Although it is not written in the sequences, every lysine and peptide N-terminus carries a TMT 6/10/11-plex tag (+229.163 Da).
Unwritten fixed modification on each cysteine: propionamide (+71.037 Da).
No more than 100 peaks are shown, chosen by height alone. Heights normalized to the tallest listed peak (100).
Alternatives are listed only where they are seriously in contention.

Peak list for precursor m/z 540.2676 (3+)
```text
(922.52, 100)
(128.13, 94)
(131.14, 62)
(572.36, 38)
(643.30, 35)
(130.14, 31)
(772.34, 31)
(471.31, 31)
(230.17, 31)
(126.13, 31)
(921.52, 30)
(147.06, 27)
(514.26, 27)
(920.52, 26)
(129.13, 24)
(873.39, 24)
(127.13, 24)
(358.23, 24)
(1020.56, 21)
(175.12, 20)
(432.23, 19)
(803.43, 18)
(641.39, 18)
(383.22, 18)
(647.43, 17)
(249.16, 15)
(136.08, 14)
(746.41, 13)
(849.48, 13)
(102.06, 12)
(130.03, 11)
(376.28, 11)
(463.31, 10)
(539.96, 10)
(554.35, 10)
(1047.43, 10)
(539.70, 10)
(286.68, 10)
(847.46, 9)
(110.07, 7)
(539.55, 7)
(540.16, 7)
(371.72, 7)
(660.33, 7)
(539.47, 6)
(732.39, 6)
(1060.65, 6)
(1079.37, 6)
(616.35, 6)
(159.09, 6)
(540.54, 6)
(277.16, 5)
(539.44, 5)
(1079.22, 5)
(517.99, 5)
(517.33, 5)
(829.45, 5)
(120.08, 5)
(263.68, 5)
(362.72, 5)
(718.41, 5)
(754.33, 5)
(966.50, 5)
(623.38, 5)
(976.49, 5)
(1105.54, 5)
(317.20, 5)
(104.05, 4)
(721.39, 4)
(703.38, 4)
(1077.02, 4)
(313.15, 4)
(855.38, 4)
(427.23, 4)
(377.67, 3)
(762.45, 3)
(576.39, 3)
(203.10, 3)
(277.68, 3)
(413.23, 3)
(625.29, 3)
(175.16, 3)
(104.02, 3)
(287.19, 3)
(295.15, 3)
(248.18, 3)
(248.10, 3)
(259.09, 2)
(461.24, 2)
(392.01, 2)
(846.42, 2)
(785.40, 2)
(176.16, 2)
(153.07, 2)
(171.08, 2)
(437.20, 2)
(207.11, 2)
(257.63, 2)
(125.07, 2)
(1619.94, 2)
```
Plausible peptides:
- QLTCTEEMAHR	99%
Error: +0.2 ppm; Share of listed intensity explained: 53%; Taxon: Mus musculus
Assignments: 128.13: tag reporter, 131.14: tag reporter, 572.36: b(3), 643.30: y(5), 130.14: tag reporter, 772.34: y(6), 471.31: b(2), 230.17: tag ion, 126.13: tag reporter, 514.26: y(4), 129.13: tag reporter, 873.39: y(7), 127.13: tag reporter, 358.23: b(1), 175.12: y(1), 383.22: y(3), 746.41: b(4), 102.06: imm. E, 554.35: b(3)-H2O, 1047.43: y(8), 847.46: b(5), 110.07: imm. H, 829.45: b(5)-H2O, 718.41: a(4), 754.33: y(6)-H2O, 976.49: b(6), 1105.54: b(7), 104.05: imm. M, 313.15: y(5)-H2O^2+, 855.38: y(7)-H2O, 377.67: y(6)-H2O^2+, 625.29: y(5)-H2O, 295.15: y(2)-NH3, 437.20: y(7)^2+, 257.63: y(4)^2+

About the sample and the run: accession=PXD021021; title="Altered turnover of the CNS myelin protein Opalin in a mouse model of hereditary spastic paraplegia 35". Organism of origin: Mus musculus. Myelin purified from brain by sucrose gradient; acetone precipitation, DTT reduction, acrylamide alkylation, trypsin digestion, TMTsixplex labelling, OFFGEL fractionation (12 fractions), StageTip desalting; Easy-nLC C18 60 min gradient, Orbitrap Velos HCD top10. Sample details: material: brain myelin; mixed conditions: wild type and FA2H knockout at 6, 13 and 17 months. Digest: trypsin. Note that the instrument was LTQ Orbitrap Velos. Charge deconvolution was applied to those fragments whose charge was readable.